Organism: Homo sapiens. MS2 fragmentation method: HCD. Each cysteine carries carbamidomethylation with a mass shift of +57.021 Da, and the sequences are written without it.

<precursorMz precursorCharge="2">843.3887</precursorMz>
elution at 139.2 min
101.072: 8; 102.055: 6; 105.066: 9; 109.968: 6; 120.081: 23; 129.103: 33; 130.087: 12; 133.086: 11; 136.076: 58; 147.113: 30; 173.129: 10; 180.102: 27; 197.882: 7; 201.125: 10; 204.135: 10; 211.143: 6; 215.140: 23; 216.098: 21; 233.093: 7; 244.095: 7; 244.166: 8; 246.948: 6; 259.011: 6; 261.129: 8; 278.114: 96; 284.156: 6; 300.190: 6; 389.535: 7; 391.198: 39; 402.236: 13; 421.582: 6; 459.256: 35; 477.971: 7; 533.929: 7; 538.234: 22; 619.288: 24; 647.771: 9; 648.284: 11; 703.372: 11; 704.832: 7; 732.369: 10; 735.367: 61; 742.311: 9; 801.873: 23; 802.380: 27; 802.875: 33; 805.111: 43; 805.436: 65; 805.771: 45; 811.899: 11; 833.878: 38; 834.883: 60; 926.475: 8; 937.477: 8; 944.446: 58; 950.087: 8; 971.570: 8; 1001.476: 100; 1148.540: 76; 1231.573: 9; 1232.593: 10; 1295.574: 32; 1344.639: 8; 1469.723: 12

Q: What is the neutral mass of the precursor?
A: The value is 1684.763 Da, the product of (m/z − 1.00728) and 2.

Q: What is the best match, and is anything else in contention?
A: YNIM(+15.99)FGPDICGPGTK, very strong

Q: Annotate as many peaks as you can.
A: 120.08 [imm F], 129.10 [y1-H2O], 130.09 [y1-NH3], 136.08 [imm Y], 147.11 [y1], 261.13 [internal IM(+15.99)], 278.11 [b2], 391.20 [b3], 402.24 [y4], 459.26 [y5], 538.23 [b4], 619.29 [y6], 648.28 [y12++], 704.83 [y13++], 732.37 [y7], 834.88 [precursor-NH3++], 944.45 [y9], 1001.48 [y10], 1148.54 [y11], 1231.57 [y12-CH4SO], 1295.57 [y12]

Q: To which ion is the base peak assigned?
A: It is y10 at m/z 1001.476: the last 10 residues (GPDICGPGTK), charge 1+.

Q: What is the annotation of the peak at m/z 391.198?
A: The peak at m/z 391.198 comes from b3, that is, the first 3 residues (YNI), charge 1+.